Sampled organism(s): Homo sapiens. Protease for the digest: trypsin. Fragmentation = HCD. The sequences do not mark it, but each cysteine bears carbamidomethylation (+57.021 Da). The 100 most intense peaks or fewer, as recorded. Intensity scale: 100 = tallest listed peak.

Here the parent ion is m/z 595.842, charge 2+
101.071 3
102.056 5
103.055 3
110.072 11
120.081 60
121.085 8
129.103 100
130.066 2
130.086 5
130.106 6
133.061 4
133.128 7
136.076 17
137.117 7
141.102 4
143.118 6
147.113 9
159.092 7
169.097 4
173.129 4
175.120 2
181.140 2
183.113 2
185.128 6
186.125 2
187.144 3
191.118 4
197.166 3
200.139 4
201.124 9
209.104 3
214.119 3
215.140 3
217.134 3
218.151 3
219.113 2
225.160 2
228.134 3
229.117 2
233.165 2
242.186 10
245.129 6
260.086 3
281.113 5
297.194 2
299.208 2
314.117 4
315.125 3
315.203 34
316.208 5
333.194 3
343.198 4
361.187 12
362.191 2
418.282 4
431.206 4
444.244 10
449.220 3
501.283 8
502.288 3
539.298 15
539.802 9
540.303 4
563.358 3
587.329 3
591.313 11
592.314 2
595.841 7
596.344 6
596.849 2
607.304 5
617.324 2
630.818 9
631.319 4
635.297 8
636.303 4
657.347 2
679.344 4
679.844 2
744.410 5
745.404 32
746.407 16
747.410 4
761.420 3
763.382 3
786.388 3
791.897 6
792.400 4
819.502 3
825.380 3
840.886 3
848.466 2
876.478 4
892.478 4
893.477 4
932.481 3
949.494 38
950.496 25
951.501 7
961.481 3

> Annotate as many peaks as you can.
147.113 [y1], 218.151 [y2], 315.203 [y3], 501.283 [y4], 745.404 [y6], 892.478 [y7], 949.494 [y8], 539.298 [y9 2+], 242.186 [b2], 299.208 [b3], 876.478 [b7], 129.103 [y1-H2O], 130.086 [y1-NH3], 200.139 [y2-H2O], 201.124 [y2-NH3], 297.194 [y3-H2O], 225.160 [b2-NH3], 587.329 [parent-NH3 2+], 595.841 [parent 2+], 333.194 [int. KGF], 431.206 [int. PFW], 449.220 [int. GFPF], 120.081 [imm F], 159.092 [imm W], 121.085 [imm F iso1], 130.106 [y1-H2O iso1], 316.208 [y3 iso1], 502.288 [y4 iso1], 539.802 [y9 2+ iso1], 540.303 [y9 2+ iso2], 596.344 [parent 2+ iso1], 596.849 [parent 2+ iso2], 746.407 [y6 iso1], 747.410 [y6 iso2], 893.477 [y7 iso1], 950.496 [y8 iso1], 951.501 [y8 iso2]

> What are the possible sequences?
LKGFPFWPAK
ID confidence: very high

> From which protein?
MYND-type zinc finger-containing chromatin reader ZMYND8 (ZMYND8, Q9ULU4), residues 285 to 294.

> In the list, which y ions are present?
y1, y2, y3, y4, y6, y7, y8 and y9.

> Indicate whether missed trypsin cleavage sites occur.
Cleavage did not occur after K2; the total is 1.

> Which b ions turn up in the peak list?
b2, b3 and b7.